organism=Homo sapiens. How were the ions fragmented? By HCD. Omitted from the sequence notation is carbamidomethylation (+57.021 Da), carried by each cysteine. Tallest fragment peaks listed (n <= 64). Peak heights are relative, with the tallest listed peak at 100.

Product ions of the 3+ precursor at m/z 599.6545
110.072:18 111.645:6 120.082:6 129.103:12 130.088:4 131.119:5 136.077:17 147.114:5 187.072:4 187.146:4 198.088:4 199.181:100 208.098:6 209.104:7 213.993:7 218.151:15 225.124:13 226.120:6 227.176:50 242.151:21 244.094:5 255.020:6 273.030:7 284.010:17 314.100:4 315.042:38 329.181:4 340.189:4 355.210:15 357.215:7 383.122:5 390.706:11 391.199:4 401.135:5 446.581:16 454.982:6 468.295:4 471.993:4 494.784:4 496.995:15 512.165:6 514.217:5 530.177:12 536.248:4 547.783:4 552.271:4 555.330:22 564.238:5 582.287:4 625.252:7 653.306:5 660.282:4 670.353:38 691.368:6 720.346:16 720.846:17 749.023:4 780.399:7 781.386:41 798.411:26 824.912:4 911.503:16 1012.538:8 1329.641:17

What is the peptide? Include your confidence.
LLLQSDDTIQDSLHAK
Confidence: 0.99

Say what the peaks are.
110.072 → imm(H)
129.103 → y1-H2O
130.088 → y1-NH3
147.114 → y1
199.181 → a2
209.104 → internal HA
218.151 → y2
227.176 → b2
242.151 → internal LQ
244.094 → internal QD
329.181 → internal LQS
355.210 → y3
390.706 → y7-H2O²⁺
391.199 → y7-NH3²⁺
468.295 → y4
555.330 → y5
670.353 → y6
720.346 → y13-H2O²⁺
720.846 → y13-NH3²⁺
780.399 → y7-H2O
781.386 → y7-NH3
798.411 → y7
911.503 → y8
1012.538 → y9
1329.641 → b12